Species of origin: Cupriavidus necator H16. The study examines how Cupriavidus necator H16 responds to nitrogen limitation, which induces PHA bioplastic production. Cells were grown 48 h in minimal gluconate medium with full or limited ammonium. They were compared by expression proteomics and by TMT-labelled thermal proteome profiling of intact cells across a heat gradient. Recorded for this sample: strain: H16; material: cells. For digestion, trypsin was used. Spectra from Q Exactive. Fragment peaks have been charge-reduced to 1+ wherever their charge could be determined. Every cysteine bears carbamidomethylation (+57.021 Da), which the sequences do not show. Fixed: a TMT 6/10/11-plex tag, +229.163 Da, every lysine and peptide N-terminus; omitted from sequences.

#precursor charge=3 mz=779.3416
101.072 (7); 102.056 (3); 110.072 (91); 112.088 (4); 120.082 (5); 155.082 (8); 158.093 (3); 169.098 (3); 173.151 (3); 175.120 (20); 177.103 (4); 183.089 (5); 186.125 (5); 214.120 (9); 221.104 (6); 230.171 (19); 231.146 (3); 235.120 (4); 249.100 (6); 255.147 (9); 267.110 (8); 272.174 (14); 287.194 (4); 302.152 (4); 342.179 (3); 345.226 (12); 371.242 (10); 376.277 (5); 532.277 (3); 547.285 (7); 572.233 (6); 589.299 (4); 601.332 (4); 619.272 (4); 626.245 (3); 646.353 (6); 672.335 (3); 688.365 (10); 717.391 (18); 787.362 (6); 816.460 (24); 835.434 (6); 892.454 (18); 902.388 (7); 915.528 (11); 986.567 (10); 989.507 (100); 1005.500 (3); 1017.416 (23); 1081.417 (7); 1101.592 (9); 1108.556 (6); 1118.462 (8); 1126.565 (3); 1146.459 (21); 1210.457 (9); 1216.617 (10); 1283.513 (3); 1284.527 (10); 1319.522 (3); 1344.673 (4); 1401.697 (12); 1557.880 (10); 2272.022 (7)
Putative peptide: GMGGGM[Oxidation]DDDEHPGFSTEVPR (0.99)
Modified residues: oxidation on M6; Backbone bonds with an ion: 13 of 19; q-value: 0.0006; Protein: ATP-dependent Clp protease ATP-binding subunit (clpC2, Q0K1F3)
What each peak is: 102.056 = imm. E | 110.072 = imm. H | 112.088 = imm. R-NH3 | 120.082 = imm. F | 155.082 = int. PG | 158.093 = y1-NH3+ | 175.120 = y1+ | 186.125 = y3++ | 230.171 = cleaved tag | 235.120 = int. HP | 249.100 = int. EH-H2O | 255.147 = y2-NH3+ | 267.110 = int. EH | 272.174 = y2+ | 287.194 = b1+ | 302.152 = int. PGF | 371.242 = y3+ | 532.277 = b4+ | 589.299 = b5+ | 601.332 = y5+ | 619.272 = int. PGFSTE | 672.335 = b6-CH4SO+ | 688.365 = y6+ | 787.362 = b7-CH4SO+ | 835.434 = y7+ | 892.454 = y8+ | 902.388 = b8-CH4SO+ | 989.507 = y9+ | 1017.416 = b9-CH4SO+ | 1081.417 = b9+ | 1108.556 = y10-H2O+ | 1126.565 = y10+ | 1146.459 = b10-CH4SO+ | 1210.457 = b10+ | 1283.513 = b11-CH4SO+